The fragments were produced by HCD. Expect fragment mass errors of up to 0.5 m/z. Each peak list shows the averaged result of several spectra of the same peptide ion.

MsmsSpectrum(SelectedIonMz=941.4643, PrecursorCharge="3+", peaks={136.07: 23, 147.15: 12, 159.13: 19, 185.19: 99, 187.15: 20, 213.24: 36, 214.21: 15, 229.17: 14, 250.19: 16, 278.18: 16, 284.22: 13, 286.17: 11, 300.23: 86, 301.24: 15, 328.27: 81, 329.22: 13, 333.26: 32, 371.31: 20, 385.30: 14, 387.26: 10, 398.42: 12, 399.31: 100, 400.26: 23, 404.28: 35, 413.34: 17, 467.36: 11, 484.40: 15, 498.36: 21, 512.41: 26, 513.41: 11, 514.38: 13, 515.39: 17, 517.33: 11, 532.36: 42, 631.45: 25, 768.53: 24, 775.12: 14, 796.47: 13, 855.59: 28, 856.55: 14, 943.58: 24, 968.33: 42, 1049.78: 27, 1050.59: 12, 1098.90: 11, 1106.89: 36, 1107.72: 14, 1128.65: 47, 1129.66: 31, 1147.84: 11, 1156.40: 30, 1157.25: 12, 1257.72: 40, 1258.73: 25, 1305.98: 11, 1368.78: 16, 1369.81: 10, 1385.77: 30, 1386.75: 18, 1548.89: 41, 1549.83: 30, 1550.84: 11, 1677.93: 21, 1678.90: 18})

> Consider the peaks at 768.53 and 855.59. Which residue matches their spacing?
Taking the difference yields 87.06, in agreement with serine (S), residue mass 87.03.

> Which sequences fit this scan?
VIDALVNYGSLEYQEWSSHVQAWK
Match confidence: confident
Also possible: none in contention

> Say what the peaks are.
136.07 [immonium Y], 147.15 [y1], 159.13 [immonium W], 185.19 [a2], 213.24 [b2], 300.23 [a3], 328.27 [b3], 333.26 [y2], 371.31 [a4], 387.26 [y3-NH3], 399.31 [b4], 400.26 [b4 isotope], 404.28 [y3], 484.40 [a5], 512.41 [b5], 513.41 [b5 isotope], 514.38 [y4-H2O], 515.39 [y4-NH3], 532.36 [y4], 631.45 [y5], 768.53 [y6], 775.12 [y12++], 855.59 [y7], 856.55 [y7 isotope], 968.33 [y16++], 1049.78 [y17++], 1106.89 [y18++], 1128.65 [y9], 1129.66 [y9 isotope], 1156.40 [y19++], 1257.72 [y10], 1258.73 [y10 isotope], 1305.98 [y22++], 1368.78 [y11-NH3], 1369.81 [y11-NH3 isotope], 1385.77 [y11], 1386.75 [y11 isotope], 1548.89 [y12], 1549.83 [y12 isotope], 1677.93 [y13], 1678.90 [y13 isotope]